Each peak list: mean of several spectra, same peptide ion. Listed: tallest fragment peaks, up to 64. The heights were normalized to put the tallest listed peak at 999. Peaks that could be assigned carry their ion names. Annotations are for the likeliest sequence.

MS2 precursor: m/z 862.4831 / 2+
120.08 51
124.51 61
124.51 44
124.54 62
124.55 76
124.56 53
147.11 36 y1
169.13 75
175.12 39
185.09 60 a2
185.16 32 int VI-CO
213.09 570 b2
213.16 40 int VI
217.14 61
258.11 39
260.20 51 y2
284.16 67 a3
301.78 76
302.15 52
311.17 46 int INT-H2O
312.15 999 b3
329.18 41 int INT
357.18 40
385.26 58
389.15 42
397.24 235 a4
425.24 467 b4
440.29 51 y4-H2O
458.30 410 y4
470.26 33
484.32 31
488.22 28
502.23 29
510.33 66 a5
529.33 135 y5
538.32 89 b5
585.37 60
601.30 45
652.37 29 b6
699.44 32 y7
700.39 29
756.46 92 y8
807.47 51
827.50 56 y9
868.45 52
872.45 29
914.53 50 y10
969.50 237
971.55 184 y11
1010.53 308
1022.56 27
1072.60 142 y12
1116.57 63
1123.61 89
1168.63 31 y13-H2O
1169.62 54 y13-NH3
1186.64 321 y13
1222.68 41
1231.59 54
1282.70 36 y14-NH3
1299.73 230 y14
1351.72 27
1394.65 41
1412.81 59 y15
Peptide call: PDVIINTGSAGGLAPTLK
Conf.: 99%
Mods: none
Protein match: 5'-methylthioadenosine/S-adenosylhomocysteine nucleosidase (mtnN, P0AF12)
Taxon: Escherichia coli
Order not fixed by the main ion series: P1-D2, G12-L13, P15-T16

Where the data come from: Species sampled: Escherichia coli. Ion dissociation was performed by HCD.